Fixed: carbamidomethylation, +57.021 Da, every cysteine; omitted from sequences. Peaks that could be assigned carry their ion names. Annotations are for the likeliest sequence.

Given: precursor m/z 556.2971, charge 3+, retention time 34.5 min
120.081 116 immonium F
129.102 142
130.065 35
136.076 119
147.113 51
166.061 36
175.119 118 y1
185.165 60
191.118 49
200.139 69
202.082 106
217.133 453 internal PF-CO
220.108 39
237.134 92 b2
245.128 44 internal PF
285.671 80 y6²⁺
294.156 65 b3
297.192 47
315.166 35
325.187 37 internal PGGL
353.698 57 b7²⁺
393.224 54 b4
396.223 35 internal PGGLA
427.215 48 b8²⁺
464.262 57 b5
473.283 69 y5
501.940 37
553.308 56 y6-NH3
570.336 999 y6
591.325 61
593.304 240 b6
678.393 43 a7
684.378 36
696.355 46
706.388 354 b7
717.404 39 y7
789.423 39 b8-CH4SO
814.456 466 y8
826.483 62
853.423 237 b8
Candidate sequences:
#1 VHGVAELM[+15.9949]PFPGGLAR, probability 99%
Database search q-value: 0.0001; Source protein: Sarcosine oxidase alpha subunit (COPRO5265_0271, B5Y792); Organism: Coprothermobacter proteolyticus; Observed mass: 1665.869 Da

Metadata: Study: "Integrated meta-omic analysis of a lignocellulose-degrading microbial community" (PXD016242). A cellulose-degrading, methane-producing microbial consortium (SEM1b) enriched from a biogas reactor was grown on spruce cellulose and sampled over its life cycle at eight time points in triplicate flasks. Metaproteomics, with metatranscriptomics and metabolomics, was used to estimate absolute protein and RNA levels and protein-to-RNA ratios per population over time. The sample: organism: SEM1b microbial consortium (Ruminiclostridium thermocellum, Coprothermobacter proteolyticus, Methanothermobacter thermautotrophicus and others); material: cells from culture; medium: spruce cellulose medium; time: 23 h. enzyme=trypsin. Spectra from Q Exactive, fragmentation method HCD.